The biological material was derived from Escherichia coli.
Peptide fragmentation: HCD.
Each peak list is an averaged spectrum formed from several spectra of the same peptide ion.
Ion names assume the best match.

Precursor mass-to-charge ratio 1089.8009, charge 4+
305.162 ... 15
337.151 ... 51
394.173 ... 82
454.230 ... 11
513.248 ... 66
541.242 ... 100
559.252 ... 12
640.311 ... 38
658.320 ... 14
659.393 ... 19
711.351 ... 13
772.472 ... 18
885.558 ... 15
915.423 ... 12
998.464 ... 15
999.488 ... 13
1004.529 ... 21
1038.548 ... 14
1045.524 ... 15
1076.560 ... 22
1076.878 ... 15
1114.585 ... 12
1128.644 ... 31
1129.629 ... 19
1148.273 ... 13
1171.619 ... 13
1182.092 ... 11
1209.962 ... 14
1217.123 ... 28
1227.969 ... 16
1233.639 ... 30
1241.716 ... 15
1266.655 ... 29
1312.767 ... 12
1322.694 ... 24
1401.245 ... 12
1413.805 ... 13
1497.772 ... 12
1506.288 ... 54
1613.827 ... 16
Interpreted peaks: b(5)-H2O at 541.242; b(4)-H2O at 394.173; y(27)²⁺ at 1506.288; b(3)-H2O at 337.151; b(6)-H2O at 640.311; y(9) at 1128.644; y(34)³⁺ at 1233.639; y(35)³⁺ at 1266.655; y(23)²⁺ at 1322.694; y(29)³⁺ at 1076.560; y(27)³⁺ at 1004.529; y(5) at 659.393; y(9) 13C at 1129.629; y(6) at 772.472; y(10) at 1241.716; b(31)³⁺ at 1076.878; b(10)-H2O at 998.464; y(7) at 885.558; b(6) at 658.320; y(33)³⁺ at 1209.962; y(12) at 1413.805; b(7)-H2O at 711.351; y(32)³⁺ at 1171.619; b(9) at 915.423; y(11) at 1312.767; y(27)-NH3²⁺ at 1497.772; b(5) at 559.252
Best match: EPQGFVADATIN(deam)TPNGVLVASGKHEDMYTAINELINKLER, 55%; else EPQGFVADATINTPN(deam)GVLVASGKHEDMYTAINELINKLER, 30%
Protein: Ribosome-associated inhibitor A (raiA, P0AD49)
Taxon: Escherichia coli